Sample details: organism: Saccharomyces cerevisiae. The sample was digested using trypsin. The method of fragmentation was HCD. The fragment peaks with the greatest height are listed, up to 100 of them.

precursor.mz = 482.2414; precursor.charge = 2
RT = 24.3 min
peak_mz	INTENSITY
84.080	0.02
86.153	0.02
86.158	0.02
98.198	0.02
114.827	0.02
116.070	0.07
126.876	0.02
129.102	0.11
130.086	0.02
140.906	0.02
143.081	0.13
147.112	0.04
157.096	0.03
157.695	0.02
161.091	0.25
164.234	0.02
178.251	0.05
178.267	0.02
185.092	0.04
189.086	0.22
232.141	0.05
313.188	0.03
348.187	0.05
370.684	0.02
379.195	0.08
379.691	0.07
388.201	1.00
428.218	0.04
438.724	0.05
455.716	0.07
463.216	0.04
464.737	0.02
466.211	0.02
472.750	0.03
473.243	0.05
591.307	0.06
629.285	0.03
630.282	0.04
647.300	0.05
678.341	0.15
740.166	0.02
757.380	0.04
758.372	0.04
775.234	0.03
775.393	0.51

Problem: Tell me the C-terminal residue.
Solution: K (lysine).

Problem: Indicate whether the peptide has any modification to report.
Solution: No, there is none to report.

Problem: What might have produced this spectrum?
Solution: STPSKDSNK (confidence 0.99)

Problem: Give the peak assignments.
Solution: 147.112 [y1] | 348.187 [y3] | 463.216 [y4] | 591.307 [y5] | 678.341 [y6] | 775.393 [y7] | 388.201 [y7(2+)] | 438.724 [y8(2+)] | 189.086 [b2] | 129.102 [y1-H2O] | 130.086 [y1-NH3] | 757.380 [y7-H2O] | 758.372 [y7-NH3] | 379.195 [y7-H2O(2+)] | 379.691 [y7-NH3(2+)] | 161.091 [a2] | 157.096 [int. PS-CO] | 185.092 [int. PS] | 313.188 [int. PSK] | 629.285 [int. PSKDSN] | 84.080 [immonium K-NH3]

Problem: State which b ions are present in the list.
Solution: b2.